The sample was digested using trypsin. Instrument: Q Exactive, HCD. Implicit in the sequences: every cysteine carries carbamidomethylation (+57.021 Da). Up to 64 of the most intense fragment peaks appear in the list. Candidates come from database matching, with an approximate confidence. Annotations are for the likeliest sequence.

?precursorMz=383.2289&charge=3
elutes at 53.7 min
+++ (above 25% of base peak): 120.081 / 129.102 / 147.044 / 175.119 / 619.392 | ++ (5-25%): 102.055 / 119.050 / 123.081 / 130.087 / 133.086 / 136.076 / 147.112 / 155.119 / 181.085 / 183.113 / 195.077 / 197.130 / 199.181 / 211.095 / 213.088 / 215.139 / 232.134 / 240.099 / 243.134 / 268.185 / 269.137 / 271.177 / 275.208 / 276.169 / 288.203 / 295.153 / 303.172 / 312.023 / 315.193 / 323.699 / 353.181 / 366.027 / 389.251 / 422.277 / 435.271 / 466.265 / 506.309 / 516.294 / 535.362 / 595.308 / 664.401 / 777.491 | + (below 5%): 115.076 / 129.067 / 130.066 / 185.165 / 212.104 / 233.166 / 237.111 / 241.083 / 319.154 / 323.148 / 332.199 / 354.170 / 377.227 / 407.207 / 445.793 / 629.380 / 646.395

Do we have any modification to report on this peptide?
Nope.

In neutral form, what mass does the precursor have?
The calculation (m/z − 1.00728) × 3 returns 1146.665 Da.

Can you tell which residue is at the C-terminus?
Lysine (K).

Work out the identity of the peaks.
129.102 y1-H2O
120.081 immonium F
353.181 b3-H2O
422.277 y3
664.401 y5
535.362 y4
147.112 y1
323.699 y5-H2O 2+
102.055 immonium E
275.208 y2
466.265 b4-H2O
130.087 y1-NH3
777.491 y6
389.251 y6 2+
240.099 b2-H2O
595.308 b5-H2O
268.185 y4 2+
354.170 b3-NH3
377.227 prec-H2O 3+
241.083 b2-NH3
646.395 y5-H2O
445.793 y7 2+

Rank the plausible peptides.
QELLELFKK
Confidence in the match: near certain